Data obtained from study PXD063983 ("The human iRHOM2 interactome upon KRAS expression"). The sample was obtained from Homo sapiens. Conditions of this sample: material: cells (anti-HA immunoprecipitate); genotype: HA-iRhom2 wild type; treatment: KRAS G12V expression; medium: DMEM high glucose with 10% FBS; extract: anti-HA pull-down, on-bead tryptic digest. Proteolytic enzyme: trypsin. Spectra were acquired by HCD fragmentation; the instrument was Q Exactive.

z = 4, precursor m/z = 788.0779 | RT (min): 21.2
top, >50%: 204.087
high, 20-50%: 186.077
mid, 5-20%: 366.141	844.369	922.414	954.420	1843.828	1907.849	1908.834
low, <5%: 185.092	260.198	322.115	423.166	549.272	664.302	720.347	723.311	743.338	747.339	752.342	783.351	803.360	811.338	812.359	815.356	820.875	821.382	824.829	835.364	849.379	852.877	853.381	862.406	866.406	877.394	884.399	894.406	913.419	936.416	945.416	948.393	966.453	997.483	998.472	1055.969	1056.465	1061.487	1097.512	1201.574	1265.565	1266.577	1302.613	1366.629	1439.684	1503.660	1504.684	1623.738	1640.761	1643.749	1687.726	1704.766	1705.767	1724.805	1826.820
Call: SNHTGFLHM(ox)DC(cam)EIK carrying about 1445 Da of N-glycan of unsettled composition
Probability: 0.90
Peak assignments: ox HexNAc-H2O 186.077, ox HexNAc 204.087, y2 260.198, b3-NH3 322.115, ox HexHexNAc 366.141, b4-NH3 423.166, y4 549.272, y5 664.302, y12-CH4SO++ 720.347, y12-H2O++ 743.338, y6-CH4SO 747.339, y12++ 752.342, y6 811.338, Y0++ 852.877, Y0++ isotope 853.381, b8-NH3 877.394, y7-CH4SO 884.399, b8 894.406, y7 948.393, Y1++ 954.420, y8-CH4SO 997.483, Y2++ 1055.969, Y2++ isotope 1056.465, y8 1061.487, y10-CH4SO 1201.574, y10 1265.565, y10 isotope 1266.577, y11-CH4SO 1302.613, y11 1366.629, y12-CH4SO 1439.684, y12 1503.660, Y0 1704.766, Y0 isotope 1705.767, Y1 1907.849